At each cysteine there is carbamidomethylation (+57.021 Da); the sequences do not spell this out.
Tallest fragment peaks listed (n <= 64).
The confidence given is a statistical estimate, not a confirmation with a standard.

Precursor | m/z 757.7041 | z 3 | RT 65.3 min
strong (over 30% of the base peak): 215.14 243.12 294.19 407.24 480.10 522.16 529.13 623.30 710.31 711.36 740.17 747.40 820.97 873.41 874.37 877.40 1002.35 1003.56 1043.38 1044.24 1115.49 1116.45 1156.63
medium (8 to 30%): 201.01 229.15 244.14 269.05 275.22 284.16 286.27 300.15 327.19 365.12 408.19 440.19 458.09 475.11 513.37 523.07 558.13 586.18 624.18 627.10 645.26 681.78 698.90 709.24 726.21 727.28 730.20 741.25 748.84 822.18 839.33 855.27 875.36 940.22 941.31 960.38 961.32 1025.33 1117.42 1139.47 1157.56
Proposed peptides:
1. LADGTPNGMEGLLEYSTDLFK: confident, 99%
Modified residues: none; Elemental formula: C100H155N23O35S; Calculated monoisotopic mass: 2270.0777 Da; Precursor error: +5.6 ppm; Intensity explained: 46%; Taxon: Bacillus subtilis; Order taken from the database: L1-D3, G4-T5, P6-G8, M9-G11, T17-D18, F20-K21
Ion assignments:
y2 294.19
b3 300.15
y3 407.24
b5-H2O 440.19
b5 458.09
b11-H2O++ 513.37
y4 or b11++ 522.16
y5 623.30
y12-H2O++ 698.90
b8-NH3 709.24
y6 710.31
y6 M+1 711.36
b8 726.21
b9-H2O 839.33
y7 873.41
y7 M+1 874.37
y8 1002.35
b11 1043.38
y9 1115.49
y9 M+1 1116.45
b12-NH3 1139.47
b12 1156.63
b12 M+1 1157.56

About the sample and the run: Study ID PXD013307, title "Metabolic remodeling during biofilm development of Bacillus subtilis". Material from Bacillus subtilis subsp. subtilis NCIB 3610 = ATCC 6051 = DSM 10 was analysed. Sample details: strain: NCIB 3610; material: pellicle biofilm cells; time: 28 h. Protease: trypsin. How were the ions fragmented? By HCD. Low-resolution MS/MS; allow 0.5 m/z on fragment masses.